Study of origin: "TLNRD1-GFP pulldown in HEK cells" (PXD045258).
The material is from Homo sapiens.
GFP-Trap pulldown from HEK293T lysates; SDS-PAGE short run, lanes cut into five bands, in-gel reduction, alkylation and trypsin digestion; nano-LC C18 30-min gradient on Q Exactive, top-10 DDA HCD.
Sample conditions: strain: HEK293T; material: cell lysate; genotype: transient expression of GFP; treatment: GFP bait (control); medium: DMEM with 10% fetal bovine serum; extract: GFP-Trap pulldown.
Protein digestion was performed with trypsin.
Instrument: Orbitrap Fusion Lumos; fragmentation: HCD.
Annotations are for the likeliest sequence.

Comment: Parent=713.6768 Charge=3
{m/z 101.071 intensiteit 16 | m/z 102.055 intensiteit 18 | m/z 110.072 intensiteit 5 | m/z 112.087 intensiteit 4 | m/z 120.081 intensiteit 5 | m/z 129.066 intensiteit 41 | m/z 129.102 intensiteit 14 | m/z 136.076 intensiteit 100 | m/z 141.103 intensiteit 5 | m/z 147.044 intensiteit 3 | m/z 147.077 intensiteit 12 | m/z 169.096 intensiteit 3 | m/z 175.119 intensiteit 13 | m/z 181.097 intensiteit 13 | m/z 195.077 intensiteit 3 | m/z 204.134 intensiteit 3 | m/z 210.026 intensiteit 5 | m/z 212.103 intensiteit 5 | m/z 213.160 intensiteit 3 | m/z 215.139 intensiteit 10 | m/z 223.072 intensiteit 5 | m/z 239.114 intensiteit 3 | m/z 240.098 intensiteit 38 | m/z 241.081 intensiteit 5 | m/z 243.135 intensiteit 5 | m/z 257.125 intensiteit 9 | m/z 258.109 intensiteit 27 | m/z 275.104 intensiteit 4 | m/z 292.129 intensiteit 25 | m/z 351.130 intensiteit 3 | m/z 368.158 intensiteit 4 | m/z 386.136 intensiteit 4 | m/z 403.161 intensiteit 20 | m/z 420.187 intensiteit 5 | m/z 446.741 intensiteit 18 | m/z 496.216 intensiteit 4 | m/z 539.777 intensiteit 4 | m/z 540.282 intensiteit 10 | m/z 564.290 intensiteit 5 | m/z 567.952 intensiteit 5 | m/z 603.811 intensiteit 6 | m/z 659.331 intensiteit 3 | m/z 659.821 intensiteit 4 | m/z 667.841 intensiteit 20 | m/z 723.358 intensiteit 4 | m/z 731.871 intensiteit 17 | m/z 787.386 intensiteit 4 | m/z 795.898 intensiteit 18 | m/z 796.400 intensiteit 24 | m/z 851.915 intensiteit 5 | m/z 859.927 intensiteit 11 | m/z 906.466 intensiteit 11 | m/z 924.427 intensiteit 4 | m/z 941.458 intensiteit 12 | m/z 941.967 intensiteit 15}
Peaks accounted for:
ion	m/z
y1 +R	175.119
y6	564.290
y9^2+ +GSR[+28.0313]	446.741
y10^2+ +W	539.777
y11^2+ +Q	603.811
y12^2+ +Q	667.841
y13^2+ +Q	731.871
y14^2+ +Q	795.898
y15^2+ +Q	859.927
y16^2+ +Y	941.458
b2 +EQ	258.109
y12-17^2+	659.331
y13-17^2+	723.358
y14-17^2+	787.386
b2-18	240.098
b2-17	241.081
b3-18	403.161
a1	102.055
AG internal	129.066
QQ internal	257.125
QY internal	292.129
QYQ internal	420.187
Q immonium	101.071
R-17 immonium	112.087
F immonium	120.081
Y immonium	136.076
y14^2+ iso1	796.400
y16^2+ iso1	941.967
Possible sequences:
  EQYQQQQQWGSR[+28.0313]GGFAGR	fairly high, 85%
Mods: dimethylation on R12; Mass error: +2.0 ppm; Intensity explained: 76%